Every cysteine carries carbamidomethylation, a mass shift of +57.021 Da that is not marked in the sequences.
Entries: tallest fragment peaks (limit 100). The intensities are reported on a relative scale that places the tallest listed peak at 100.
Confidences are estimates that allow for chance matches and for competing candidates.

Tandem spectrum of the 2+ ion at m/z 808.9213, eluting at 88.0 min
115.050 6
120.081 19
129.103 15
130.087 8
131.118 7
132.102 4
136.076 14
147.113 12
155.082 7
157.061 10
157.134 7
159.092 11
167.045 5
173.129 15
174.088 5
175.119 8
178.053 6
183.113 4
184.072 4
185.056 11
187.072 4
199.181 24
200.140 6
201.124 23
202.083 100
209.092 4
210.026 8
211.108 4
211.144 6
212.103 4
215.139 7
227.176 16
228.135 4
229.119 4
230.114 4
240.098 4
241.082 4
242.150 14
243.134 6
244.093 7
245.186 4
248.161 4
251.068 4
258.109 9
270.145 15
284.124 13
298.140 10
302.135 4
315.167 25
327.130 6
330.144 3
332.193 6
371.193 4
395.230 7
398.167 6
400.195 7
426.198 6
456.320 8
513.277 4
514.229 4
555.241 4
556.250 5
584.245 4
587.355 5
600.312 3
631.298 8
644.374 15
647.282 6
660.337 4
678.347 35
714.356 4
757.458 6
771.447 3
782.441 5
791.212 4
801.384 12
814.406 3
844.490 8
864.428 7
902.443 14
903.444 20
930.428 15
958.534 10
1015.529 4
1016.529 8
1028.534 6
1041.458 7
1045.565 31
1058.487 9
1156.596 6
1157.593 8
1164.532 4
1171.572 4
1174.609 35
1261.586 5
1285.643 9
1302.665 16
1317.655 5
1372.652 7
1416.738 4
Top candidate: SNLQESNSLRQDLL (0.99)
Mods: none | Calculated monoisotopic mass: 1615.8166 Da | Error: +7.1 ppm | Intensity explained: 38% | Cleavages seen: 10 of 13 | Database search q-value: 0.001 | Measured neutral mass: 1615.828 Da | Stretches of unproven order: S1-N2, R10-D12
Peak labels: 202.083 = b2; 1174.609 = y10; 1045.565 = y9; 315.167 = b3; 1302.665 = y11; 227.176 = y2-H2O; 644.374 = y5; 185.056 = b2-NH3; 958.534 = y8; 298.140 = b3-NH3; 1285.643 = y11-NH3; 1157.593 = y10-H2O M+1; 844.490 = y7; 400.195 = int(RQD); 1372.652 = b12; 757.458 = y6; 426.198 = b4-NH3; 1028.534 = y9-NH3; 1156.596 = y10-H2O; 174.088 = a2; 555.241 = b5-NH3; 371.193 = int(LQE); 513.277 = int(LRQD); 184.072 = b2-H2O; 245.186 = y2; 132.102 = y1

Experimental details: Cleavage enzyme: trypsin. The mass spectrometer used was Q Exactive, with HCD as the fragmentation method.